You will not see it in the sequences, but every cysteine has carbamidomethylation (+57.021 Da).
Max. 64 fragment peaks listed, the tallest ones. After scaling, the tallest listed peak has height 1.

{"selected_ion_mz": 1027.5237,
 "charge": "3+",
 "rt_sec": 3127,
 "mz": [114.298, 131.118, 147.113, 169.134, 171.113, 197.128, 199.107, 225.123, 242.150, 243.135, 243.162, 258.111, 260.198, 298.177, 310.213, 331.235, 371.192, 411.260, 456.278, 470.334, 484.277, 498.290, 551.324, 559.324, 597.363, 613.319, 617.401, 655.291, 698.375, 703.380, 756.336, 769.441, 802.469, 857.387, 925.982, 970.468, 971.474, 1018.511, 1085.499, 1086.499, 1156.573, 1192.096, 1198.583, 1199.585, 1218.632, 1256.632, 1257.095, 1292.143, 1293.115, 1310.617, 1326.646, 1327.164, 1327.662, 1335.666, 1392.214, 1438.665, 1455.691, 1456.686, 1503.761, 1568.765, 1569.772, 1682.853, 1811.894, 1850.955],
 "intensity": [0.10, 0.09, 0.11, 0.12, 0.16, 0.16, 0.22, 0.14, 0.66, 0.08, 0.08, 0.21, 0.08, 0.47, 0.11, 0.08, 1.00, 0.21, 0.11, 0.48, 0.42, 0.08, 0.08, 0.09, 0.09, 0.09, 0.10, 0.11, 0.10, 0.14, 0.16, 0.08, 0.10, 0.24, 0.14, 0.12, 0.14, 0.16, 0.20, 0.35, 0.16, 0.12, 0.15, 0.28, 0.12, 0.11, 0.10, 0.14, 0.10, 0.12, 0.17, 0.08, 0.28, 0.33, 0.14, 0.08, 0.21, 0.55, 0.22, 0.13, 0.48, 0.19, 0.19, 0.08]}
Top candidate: TPVLSAEASTGDTPHLGEVTVSEVGWEALK
ID confidence: 99%
Modified residues: none
Calculated mass: 3079.5350 Da
Error: +4.6 ppm
Explained intensity: 33%
Cleavages seen: 16 of 29
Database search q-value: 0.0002
From protein: Tenascin (TNC, F1MRZ6)
Measured neutral mass: 3079.549 Da
What each peak is: 147.11 is y1; 171.11 is a2; 199.11 is b2; 260.20 is y2; 298.18 is b3; 310.21 is PVL internal; 331.24 is y3; 411.26 is b4; 498.29 is b5; 551.32 is b6-H2O; 698.38 is b7; 703.38 is y6; 925.98 is y17++; 1018.51 is y9; 1156.57 is y22++; 1192.10 is y23++; 1218.63 is y11; 1256.63 is y24++; 1292.14 is y25++; 1326.65 is y26-H2O++; 1327.66 is b14; 1335.67 is y26++; 1392.21 is y27++; 1503.76 is y14; 1850.96 is y17
Probably mixed in: IQEIIEQLDITTSEYEK/2 at m/z 1026.52, with 242.15 is b2; 371.19 is b3; 484.28 is b4; 597.36 is b5; 655.29 is y5; 857.39 is y7; 1085.50 is y9; 1198.58 is y10; 1455.69 is y12; 1568.77 is y13

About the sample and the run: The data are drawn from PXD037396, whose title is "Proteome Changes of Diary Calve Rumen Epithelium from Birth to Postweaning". Species of origin: Bos taurus. Sample conditions: strain: Holstein; material: rumen epithelium. Digestion enzyme: trypsin. Measured on Q Exactive HF (HCD).